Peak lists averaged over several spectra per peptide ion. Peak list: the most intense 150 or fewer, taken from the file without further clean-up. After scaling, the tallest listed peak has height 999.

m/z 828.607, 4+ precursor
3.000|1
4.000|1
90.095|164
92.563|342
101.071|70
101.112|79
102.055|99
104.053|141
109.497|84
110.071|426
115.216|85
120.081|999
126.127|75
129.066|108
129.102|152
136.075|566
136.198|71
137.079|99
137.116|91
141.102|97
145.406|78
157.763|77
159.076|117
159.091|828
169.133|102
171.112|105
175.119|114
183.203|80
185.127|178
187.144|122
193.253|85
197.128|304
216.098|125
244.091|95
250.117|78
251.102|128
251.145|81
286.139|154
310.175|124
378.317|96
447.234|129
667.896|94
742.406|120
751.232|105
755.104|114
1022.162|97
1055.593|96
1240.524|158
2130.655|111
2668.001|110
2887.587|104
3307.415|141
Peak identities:
* 101.071 = a2
* 102.055 = E immonium
* 104.053 = M immonium
* 110.071 = H immonium
* 120.081 = F immonium
* 129.066 = b2
* 129.102 = y1-H2O
* 136.075 = Y immonium
* 137.079 = Y immonium isotope
* 159.091 = W immonium
* 216.098 = int. NT
* 244.091 = int. NE
* 286.139 = int. PTS
* 310.175 = y2
* 447.234 = y3
* 1240.524 = y11
Peptide: AGWC(cam)ADYNEPTSFLNTMLSN(deam)SSMNTAHYK - 30% / AGWC(cam)ADYNEPTSFLNTMLSNSSMN(deam)TAHYK - 25% / none of these - 45%

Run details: The origin of the sample is Escherichia coli. Peptides were fragmented with HCD.